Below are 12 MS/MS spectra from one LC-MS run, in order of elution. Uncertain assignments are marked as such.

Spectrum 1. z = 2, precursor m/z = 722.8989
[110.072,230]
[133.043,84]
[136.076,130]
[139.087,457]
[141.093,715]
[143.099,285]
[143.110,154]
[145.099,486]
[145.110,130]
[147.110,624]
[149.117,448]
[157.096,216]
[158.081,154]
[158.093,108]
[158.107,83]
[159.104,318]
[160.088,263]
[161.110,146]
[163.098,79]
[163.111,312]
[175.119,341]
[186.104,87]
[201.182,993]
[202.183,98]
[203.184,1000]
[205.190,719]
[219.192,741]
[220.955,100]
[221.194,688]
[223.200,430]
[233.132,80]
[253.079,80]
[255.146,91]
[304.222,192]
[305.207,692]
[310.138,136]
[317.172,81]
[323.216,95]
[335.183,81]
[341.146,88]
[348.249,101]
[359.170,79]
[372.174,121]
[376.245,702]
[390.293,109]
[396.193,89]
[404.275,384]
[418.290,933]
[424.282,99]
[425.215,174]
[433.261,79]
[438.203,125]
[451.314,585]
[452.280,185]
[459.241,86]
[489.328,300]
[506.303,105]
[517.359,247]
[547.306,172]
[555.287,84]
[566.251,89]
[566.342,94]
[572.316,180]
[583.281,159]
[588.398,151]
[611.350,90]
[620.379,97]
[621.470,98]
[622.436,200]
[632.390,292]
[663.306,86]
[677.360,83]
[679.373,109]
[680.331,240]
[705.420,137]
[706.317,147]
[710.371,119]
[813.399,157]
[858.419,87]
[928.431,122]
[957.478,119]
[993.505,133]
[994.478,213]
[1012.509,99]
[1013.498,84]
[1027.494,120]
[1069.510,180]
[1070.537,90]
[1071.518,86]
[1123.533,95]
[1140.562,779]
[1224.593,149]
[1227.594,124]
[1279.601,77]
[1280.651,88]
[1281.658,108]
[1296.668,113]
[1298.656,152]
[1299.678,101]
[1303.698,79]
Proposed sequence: [iTRAQ8plex]-LVDC[Carbamidomethyl]SDK[iTRAQ8plex]
ID confidence: 25%
Ions assigned: 451.314: y1; 566.342: y2; 813.399: y4; 928.431: y5; 1027.494: y6; 418.290: b1; 517.359: b2; 632.390: b3; 994.478: b6; 390.293: a1; 133.043: C(cam) immonium; 305.207: intact tag

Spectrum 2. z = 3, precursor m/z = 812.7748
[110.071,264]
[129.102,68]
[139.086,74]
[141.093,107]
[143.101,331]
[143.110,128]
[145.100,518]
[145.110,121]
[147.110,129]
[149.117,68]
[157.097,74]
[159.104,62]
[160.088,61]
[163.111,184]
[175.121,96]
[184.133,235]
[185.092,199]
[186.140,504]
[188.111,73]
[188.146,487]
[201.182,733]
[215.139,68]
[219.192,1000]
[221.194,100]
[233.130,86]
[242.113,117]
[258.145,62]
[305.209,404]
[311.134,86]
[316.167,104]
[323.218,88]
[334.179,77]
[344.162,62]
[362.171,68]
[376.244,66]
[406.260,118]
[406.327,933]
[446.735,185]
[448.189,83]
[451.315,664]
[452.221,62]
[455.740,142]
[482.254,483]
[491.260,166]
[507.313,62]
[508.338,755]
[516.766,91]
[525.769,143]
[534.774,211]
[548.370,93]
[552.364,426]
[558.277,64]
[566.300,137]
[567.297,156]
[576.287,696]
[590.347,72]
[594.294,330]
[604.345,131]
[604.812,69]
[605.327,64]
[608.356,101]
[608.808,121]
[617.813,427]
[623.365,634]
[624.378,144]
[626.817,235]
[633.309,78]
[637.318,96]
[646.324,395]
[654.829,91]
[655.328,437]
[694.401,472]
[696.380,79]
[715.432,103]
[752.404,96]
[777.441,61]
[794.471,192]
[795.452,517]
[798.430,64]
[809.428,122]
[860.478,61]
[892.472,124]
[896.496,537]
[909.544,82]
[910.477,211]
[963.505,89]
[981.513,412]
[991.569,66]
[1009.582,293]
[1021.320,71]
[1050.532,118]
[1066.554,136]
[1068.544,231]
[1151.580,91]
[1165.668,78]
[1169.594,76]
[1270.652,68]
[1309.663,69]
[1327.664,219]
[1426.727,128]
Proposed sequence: [iTRAQ8plex]-TTTSGGTASTTGVLTTADGK[iTRAQ8plex] with an M+1 precursor
ID confidence: 99%
Ions assigned: 451.315: y1; 508.338: y2; 623.365: y3; 694.401: y4; 795.452: y5; 896.496: y6; 1009.582: y7; 1165.668: y9; 406.260: b1; 608.356: b3; 752.404: b5; 809.428: b6; 910.477: b7; 981.513: b8; 1068.544: b9; 1169.594: b10; 1327.664: b12; 1426.727: b13; 777.441: y5-H2O; 991.569: y7-H2O; 590.347: b3-H2O; 892.472: b7-H2O; 963.505: b8-H2O; 1050.532: b9-H2O; 1151.580: b10-H2O; 258.145: internal TGV; 305.209: intact tag

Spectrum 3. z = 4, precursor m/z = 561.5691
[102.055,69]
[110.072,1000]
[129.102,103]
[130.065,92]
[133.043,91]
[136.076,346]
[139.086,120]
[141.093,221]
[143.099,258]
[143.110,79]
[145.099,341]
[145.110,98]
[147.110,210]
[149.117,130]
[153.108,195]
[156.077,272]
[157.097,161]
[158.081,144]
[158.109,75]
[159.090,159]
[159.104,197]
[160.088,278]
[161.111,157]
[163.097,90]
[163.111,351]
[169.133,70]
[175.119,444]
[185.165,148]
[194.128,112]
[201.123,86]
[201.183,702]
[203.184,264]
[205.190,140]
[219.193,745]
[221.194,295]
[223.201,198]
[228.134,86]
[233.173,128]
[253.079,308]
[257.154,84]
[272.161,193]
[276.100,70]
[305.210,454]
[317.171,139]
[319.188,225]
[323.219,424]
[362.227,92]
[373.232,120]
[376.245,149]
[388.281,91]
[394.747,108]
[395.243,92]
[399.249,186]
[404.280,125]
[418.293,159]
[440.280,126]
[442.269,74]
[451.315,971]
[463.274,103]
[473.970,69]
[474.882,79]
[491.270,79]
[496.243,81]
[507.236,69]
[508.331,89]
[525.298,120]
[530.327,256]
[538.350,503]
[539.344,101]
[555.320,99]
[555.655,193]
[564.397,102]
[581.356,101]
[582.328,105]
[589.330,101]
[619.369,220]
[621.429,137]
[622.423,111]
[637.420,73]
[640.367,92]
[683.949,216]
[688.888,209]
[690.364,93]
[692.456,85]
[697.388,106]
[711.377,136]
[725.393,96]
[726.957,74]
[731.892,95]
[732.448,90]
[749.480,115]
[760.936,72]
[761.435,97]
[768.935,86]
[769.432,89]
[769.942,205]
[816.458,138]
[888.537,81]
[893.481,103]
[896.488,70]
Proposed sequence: K[iTRAQ8plex]ADIGVAM[Oxidation]GIAGSDVSK[iTRAQ8plex]
ID confidence: 80%
Ions assigned: 451.315: y1; 538.350: y2; 637.420: y3; 896.488: y6; 619.369: b3; 732.448: b4; 395.243: b5²⁺; 888.537: b6; 582.328: b9²⁺; 305.210: intact tag

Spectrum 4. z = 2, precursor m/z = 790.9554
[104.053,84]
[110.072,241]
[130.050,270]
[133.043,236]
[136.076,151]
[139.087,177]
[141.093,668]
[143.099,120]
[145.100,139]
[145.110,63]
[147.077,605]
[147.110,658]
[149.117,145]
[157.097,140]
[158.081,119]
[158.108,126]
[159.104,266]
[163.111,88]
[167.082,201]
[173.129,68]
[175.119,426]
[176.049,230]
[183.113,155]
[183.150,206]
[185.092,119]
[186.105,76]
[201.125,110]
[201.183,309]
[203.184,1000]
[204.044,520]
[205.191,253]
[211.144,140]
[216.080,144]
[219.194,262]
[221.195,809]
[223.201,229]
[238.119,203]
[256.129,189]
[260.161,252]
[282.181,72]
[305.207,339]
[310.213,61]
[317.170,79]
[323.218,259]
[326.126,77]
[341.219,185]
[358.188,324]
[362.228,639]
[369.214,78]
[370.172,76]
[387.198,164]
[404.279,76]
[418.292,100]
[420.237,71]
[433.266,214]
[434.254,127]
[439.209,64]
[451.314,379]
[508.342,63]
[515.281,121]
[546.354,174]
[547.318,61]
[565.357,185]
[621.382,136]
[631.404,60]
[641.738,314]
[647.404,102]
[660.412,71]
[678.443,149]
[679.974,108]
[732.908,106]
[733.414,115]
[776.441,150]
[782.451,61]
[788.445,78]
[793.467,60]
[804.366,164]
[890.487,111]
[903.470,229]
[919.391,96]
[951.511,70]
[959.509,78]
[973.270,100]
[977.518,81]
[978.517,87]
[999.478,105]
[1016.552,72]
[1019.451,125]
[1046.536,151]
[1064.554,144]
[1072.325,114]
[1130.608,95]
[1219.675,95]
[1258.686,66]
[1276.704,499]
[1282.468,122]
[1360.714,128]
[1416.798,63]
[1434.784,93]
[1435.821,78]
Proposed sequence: [iTRAQ8plex]-GPSLEDINK[iTRAQ8plex]
ID confidence: 60%
Ions assigned: 451.314: y1; 565.357: y2; 678.443: y3; 793.467: y4; 1219.675: y8; 362.228: b1; 788.445: b5; 903.470: b6; 1016.552: b7; 1130.608: b8; 776.441: y4-NH3; 782.451: precursor-NH3²⁺

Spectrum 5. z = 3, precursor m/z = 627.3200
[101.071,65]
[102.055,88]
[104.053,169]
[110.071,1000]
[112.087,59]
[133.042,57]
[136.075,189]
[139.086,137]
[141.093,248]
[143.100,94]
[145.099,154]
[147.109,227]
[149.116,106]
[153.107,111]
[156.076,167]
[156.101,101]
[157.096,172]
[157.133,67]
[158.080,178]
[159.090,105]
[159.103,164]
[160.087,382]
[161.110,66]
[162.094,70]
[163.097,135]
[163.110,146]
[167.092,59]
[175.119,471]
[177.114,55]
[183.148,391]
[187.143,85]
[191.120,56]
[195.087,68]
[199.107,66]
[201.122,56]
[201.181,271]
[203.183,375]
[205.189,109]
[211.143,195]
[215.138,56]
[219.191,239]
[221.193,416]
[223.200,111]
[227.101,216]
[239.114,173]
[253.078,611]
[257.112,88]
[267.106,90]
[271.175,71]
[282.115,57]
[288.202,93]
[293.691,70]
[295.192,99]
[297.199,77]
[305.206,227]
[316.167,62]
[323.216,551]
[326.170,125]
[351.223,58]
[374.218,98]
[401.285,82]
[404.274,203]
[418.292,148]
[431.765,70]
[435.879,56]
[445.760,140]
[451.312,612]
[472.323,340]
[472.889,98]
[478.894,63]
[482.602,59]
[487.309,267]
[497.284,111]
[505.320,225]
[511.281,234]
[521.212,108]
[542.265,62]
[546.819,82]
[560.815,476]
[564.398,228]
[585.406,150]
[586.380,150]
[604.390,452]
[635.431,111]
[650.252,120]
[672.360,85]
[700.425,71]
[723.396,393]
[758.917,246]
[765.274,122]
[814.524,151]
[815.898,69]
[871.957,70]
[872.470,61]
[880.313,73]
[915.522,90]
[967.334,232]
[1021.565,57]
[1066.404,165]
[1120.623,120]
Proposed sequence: [iTRAQ8plex]-VTVPIVSDDEC[Carbamidomethyl]RDA
ID confidence: 90%
Ions assigned: 521.212: y4; 650.252: y5; 765.274: y6; 880.313: y7; 967.334: y8; 1066.404: y9; 404.274: b1; 505.320: b2; 604.390: b3; 814.524: b5; 487.309: b2-H2O; 586.380: b3-H2O; 102.055: E immonium; 112.087: R-NH3 immonium; 133.042: C(cam) immonium

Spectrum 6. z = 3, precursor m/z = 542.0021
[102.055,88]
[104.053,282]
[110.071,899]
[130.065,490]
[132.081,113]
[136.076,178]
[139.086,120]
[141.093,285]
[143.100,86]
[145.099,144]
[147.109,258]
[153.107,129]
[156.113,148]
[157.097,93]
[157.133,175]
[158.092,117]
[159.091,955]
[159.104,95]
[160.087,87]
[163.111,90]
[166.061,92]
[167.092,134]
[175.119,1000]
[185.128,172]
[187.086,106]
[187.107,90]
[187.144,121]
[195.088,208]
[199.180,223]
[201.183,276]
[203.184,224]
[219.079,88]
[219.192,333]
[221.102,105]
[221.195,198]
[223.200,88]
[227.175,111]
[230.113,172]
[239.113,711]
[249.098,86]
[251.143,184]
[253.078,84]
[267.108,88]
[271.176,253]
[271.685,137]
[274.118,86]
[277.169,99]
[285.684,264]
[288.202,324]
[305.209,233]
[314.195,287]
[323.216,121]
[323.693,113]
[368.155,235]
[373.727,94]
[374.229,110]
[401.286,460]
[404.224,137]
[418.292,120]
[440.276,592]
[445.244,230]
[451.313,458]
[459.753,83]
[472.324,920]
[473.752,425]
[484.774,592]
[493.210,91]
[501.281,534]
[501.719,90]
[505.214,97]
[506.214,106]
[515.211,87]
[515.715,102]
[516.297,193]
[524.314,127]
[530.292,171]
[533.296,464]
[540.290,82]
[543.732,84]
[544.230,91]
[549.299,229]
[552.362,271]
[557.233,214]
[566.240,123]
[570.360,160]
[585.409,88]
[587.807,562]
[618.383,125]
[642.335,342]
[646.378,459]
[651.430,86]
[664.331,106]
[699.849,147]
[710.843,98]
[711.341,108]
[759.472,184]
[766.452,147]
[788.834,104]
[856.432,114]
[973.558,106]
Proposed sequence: [iTRAQ8plex]-GGNILVDVTK[iTRAQ8plex]
ID confidence: 90%
Ions assigned: 451.313: y1; 552.362: y2; 651.430: y3; 766.452: y4; 533.296: b3; 646.378: b4; 759.472: b5; 973.558: b7; 618.383: a4; 305.209: intact tag

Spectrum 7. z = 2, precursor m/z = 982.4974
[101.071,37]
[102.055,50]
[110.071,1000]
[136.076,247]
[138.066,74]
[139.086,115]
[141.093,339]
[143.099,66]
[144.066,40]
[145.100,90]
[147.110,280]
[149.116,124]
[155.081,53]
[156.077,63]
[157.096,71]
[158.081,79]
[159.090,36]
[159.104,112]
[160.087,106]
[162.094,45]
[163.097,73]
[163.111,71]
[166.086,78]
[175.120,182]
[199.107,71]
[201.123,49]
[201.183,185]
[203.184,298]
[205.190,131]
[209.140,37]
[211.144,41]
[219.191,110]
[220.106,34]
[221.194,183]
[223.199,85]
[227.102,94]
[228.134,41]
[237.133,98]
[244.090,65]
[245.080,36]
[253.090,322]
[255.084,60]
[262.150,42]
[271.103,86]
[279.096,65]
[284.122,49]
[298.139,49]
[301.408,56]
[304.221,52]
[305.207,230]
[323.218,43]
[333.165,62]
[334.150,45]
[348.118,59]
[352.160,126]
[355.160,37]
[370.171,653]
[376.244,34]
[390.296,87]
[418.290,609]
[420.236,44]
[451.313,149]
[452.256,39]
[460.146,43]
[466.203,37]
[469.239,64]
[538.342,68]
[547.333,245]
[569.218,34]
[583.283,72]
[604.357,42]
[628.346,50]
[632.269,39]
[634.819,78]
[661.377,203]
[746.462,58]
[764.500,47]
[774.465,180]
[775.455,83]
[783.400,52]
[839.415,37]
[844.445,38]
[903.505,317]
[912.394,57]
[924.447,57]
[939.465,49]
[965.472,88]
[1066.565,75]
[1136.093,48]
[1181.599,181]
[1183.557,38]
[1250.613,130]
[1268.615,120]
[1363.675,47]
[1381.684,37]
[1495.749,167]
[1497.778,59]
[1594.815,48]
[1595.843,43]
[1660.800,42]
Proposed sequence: [iTRAQ8plex]-IEGGIEYDSLNVHDV
ID confidence: 99%
Ions assigned: 370.171: y3; 469.239: y4; 583.283: y5; 783.400: y7; 418.290: b1; 547.333: b2; 604.357: b3; 661.377: b4; 774.465: b5; 903.505: b6; 1066.565: b7; 1181.599: b8; 1268.615: b9; 1381.684: b10; 1495.749: b11; 1594.815: b12; 352.160: y3-H2O; 1250.613: b9-H2O; 1363.675: b10-H2O; 390.296: a1; 746.462: a5; 201.123: internal SL; 209.140: internal VH-CO; 228.134: internal LN; 237.133: internal VH; 244.090: internal EGG; 253.090: internal HD; 279.096: internal YD; 466.203: internal NVHD; 102.055: E immonium; 110.071: H immonium; 136.076: Y immonium

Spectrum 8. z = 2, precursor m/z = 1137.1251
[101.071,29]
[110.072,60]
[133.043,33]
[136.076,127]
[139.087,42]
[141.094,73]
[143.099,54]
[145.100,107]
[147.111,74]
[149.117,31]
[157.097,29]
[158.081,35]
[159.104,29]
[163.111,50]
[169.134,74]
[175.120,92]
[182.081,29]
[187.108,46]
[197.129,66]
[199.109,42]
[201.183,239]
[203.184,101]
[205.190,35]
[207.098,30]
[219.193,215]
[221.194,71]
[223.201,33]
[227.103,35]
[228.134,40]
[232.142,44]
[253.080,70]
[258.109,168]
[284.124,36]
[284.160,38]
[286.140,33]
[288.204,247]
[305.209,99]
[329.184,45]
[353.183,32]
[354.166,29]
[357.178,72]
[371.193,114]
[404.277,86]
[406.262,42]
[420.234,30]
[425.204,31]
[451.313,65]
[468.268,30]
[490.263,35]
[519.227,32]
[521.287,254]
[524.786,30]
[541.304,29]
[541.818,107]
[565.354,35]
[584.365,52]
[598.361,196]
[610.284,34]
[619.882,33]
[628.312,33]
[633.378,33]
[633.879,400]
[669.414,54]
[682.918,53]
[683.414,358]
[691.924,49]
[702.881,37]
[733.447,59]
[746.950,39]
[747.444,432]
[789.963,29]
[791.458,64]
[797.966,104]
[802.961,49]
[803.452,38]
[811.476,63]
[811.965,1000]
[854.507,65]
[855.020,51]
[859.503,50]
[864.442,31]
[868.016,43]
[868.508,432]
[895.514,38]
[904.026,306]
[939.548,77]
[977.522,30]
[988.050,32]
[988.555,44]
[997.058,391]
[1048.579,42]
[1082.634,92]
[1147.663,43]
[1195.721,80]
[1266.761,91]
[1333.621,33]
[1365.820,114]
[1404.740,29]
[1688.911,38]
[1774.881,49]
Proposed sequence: [iTRAQ8plex]-TDK[iTRAQ8plex]EIAVQELAADVY
ID confidence: 99%
Ions assigned: 182.081: y1; 406.262: b1; 521.287: b2; 1082.634: b4; 1195.721: b5; 1266.761: b6; 1365.820: b7; 683.414: b7²⁺; 747.444: b8²⁺; 811.965: b9²⁺; 868.508: b10²⁺; 904.026: b11²⁺; 939.548: b12²⁺; 997.058: b13²⁺; 802.961: b9-H2O²⁺; 803.452: b9-NH3²⁺; 859.503: b10-H2O²⁺; 895.514: b11-NH3²⁺; 988.050: b13-H2O²⁺; 228.134: internal VQ; 258.109: internal QE; 286.140: internal ADV; 353.183: internal QEL-H2O; 357.178: internal VQE; 371.193: internal QEL; 101.071: Q immonium; 136.076: Y immonium; 988.555: b13-H2O²⁺ 13C

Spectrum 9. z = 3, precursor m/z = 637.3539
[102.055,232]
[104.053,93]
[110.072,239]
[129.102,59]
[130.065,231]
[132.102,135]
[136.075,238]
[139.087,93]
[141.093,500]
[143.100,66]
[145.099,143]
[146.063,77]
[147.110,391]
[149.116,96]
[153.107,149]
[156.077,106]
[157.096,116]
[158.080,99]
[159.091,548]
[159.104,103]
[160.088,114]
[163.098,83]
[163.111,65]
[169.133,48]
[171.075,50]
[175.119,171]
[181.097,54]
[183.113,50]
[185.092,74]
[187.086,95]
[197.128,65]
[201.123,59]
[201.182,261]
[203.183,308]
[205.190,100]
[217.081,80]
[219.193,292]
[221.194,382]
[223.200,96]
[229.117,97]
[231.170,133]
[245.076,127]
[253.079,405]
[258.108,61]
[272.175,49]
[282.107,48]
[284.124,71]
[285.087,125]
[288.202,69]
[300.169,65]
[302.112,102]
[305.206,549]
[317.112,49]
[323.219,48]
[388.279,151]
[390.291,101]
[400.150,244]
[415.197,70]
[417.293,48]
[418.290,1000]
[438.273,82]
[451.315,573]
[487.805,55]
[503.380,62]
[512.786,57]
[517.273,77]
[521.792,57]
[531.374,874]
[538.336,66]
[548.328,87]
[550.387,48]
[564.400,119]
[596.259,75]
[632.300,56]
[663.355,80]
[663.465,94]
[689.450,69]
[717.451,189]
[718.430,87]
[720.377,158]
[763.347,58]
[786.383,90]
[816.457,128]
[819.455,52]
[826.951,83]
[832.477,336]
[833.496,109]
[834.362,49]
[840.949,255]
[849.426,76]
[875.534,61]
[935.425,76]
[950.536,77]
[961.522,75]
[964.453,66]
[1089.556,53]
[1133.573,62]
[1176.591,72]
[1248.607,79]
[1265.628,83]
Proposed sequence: [iTRAQ8plex]-RLVAMVTAMDEGVGR with an M+1 precursor
ID confidence: 30%
Ions assigned: 175.119: y1; 517.273: y5; 632.300: y6; 763.347: y7; 834.362: y8; 935.425: y9; 875.534: b5; 438.273: b5²⁺; 487.805: b6²⁺; 538.336: b7²⁺; 102.055: E immonium; 104.053: M immonium

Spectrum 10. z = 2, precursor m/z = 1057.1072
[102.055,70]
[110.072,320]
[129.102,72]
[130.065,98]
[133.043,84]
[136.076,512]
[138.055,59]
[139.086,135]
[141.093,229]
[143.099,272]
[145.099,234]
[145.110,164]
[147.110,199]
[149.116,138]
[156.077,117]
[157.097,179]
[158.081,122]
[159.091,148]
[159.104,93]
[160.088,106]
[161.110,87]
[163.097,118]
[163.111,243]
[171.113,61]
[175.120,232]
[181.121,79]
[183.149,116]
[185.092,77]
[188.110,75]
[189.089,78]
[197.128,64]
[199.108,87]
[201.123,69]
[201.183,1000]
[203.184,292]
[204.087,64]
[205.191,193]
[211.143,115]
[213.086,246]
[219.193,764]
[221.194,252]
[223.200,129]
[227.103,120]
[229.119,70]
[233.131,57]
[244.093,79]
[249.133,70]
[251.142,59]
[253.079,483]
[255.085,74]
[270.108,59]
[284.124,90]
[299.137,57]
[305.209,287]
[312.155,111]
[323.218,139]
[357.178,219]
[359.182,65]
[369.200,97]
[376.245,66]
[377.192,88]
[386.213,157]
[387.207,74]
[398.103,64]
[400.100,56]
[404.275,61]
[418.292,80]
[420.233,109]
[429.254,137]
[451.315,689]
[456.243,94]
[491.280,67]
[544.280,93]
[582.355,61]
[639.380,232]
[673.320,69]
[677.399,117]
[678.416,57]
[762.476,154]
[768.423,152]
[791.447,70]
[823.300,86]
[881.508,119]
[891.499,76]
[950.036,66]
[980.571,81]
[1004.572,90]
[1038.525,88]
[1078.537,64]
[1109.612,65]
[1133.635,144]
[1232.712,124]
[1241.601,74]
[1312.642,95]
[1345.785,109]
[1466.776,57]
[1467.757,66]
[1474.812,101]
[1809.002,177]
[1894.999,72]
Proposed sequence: TLK[iTRAQ8plex]DELEVIEGMK[iTRAQ8plex]
ID confidence: 99%
Ions assigned: 451.315: y1; 582.355: y2; 639.380: y3; 768.423: y4; 881.508: y5; 980.571: y6; 1109.612: y7; 1466.776: y10; 950.036: y11²⁺; 762.476: b4; 891.499: b5; 1133.635: b7; 1232.712: b8; 1345.785: b9; 1474.812: b10; 197.128: b2-H2O; 102.055: E immonium

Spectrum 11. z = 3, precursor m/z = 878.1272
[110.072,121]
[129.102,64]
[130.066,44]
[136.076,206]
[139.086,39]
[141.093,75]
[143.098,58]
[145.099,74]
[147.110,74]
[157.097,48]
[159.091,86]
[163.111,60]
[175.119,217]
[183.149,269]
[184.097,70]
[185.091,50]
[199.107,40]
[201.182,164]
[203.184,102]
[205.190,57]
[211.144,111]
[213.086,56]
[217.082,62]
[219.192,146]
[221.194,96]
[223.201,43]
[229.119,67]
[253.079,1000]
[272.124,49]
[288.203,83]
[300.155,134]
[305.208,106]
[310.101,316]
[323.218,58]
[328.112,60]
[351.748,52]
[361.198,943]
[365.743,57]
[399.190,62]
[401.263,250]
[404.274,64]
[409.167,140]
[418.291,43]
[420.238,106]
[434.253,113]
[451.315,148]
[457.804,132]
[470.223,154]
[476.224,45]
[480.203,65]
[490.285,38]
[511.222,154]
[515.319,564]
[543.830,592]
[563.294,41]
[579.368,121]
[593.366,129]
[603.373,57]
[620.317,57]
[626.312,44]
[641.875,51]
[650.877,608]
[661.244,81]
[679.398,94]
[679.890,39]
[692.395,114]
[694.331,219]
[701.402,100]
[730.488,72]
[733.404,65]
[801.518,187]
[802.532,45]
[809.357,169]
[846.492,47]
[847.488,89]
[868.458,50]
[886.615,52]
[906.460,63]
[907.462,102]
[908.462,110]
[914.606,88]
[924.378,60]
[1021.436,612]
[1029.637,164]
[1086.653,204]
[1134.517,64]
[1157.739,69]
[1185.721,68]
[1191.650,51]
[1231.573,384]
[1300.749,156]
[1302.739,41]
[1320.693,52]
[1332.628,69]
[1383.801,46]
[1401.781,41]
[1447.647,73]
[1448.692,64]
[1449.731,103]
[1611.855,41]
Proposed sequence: [iTRAQ8plex]-RVAVAIDGVDTPLPDDAFDWR
ID confidence: 99%
Ions assigned: 175.119: y1; 361.198: y2; 476.224: y3; 694.331: y5; 809.357: y6; 924.378: y7; 1021.436: y8; 511.222: y8²⁺; 1134.517: y9; 1231.573: y10; 1332.628: y11; 1447.647: y12; 730.488: b4; 365.743: b4²⁺; 801.518: b5; 401.263: b5²⁺; 914.606: b6; 457.804: b6²⁺; 1029.637: b7; 515.319: b7²⁺; 1086.653: b8; 543.830: b8²⁺; 1185.721: b9; 593.366: b9²⁺; 1300.749: b10; 650.877: b10²⁺; 1401.781: b11; 701.402: b11²⁺; 641.875: b10-H2O²⁺; 1383.801: b11-H2O; 692.395: b11-H2O²⁺; 846.492: b14-NH3²⁺; 886.615: a6; 129.102: internal GV-CO; 157.097: internal GV; 183.149: internal PL-CO; 185.091: internal PD-CO; 199.107: internal TP; 211.144: internal PL; 213.086: internal PD; 217.082: internal DT; 229.119: internal ID; 272.124: internal DGV; 300.155: internal AID; 328.112: internal PDD; 661.244: internal PDDAFD; 159.091: W immonium

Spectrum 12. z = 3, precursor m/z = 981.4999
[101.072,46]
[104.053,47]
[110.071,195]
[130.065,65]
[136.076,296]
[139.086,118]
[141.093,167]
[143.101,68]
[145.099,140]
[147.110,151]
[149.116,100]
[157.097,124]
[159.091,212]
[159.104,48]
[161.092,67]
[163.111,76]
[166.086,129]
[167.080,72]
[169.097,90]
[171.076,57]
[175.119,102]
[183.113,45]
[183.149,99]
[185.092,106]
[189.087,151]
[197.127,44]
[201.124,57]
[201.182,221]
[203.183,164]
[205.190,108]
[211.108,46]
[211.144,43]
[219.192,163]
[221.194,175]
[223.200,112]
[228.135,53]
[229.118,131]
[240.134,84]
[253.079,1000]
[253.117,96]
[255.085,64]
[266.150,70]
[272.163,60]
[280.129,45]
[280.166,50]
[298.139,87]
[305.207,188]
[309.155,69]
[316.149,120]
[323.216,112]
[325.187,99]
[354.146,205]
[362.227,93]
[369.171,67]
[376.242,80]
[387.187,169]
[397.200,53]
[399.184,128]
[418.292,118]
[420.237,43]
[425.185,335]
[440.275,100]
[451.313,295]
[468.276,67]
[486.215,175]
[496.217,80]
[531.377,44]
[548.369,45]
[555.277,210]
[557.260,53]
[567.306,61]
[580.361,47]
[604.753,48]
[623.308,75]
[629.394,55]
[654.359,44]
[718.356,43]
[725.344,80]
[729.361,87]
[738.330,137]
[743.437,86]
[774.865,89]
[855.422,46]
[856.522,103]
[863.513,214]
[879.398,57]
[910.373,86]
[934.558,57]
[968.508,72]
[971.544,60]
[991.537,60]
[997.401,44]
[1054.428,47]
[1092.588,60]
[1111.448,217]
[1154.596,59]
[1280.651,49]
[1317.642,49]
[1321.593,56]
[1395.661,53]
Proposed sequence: [iTRAQ8plex]-YWGGSIWYYDDPSLAPSVEK[iTRAQ8plex] with an M+1 precursor
ID confidence: 90%
Ions assigned: 451.313: y1; 580.361: y2; 863.513: y5; 934.558: y6; 468.276: b1; 654.359: b2; 855.422: b5; 968.508: b6; 1154.596: b7; 1317.642: b8; 440.275: a1; 136.076: Y immonium; 159.091: W immonium

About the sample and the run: The origin of the sample is Penaeus vannamei. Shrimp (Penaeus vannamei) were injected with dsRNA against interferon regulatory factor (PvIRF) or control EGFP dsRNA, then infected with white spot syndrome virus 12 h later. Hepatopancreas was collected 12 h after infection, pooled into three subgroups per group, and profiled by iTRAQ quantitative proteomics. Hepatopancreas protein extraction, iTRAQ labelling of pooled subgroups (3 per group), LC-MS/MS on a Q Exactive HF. The sample: material: hepatopancreas; treatment: white spot syndrome virus infection; time: 12 h post infection. For digestion, trypsin was used. The instrument used was Q Exactive HF.